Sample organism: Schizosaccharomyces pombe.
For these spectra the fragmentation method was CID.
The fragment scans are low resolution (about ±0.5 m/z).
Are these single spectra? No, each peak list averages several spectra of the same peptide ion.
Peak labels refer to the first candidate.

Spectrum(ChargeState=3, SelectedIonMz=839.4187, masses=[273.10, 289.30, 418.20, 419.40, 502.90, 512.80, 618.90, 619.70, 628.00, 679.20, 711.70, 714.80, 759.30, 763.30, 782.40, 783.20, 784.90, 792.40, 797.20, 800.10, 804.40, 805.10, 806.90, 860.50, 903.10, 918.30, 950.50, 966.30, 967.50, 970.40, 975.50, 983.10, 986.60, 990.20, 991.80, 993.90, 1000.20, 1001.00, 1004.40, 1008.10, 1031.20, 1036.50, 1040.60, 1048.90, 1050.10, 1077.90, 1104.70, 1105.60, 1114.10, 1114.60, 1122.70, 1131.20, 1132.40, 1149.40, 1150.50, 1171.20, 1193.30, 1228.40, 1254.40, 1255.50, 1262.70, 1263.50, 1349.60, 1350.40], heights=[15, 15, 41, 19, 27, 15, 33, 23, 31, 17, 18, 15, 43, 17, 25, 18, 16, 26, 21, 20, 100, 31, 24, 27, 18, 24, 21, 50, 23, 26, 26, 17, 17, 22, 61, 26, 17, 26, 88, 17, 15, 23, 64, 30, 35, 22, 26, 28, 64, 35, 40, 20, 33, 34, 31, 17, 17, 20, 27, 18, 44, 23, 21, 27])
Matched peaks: y2 at 289.30 | y3 at 418.20 | y6 at 759.30 | y7 at 860.50 | y9 at 1004.40 | y9^2 at 502.90 | y11 at 1254.40 | y11^2 at 628.00 | y18^2 at 1048.90 | y19^2 at 1122.70 | b3 at 273.10 | b9 at 1036.50 | b10 at 1149.40 | b11 at 1262.70 | b12 at 1349.60 | b19^2 at 1050.10 | b20^2 at 1114.60 | b6-NH3 at 679.20 | b20-H2O^2 at 1105.60 | b10 M+1 at 1150.50 | y11 M+1 at 1255.50 | b11 M+1 at 1263.50
Match: NSAFEFINLLISYSGTNQVENR (near certain)
Chemical formula: C111H170N30O37; Monoisotopic mass: 2515.2343 Da; Explained intensity: 38%; Cleavages seen: 11 of 21; Species: Schizosaccharomyces pombe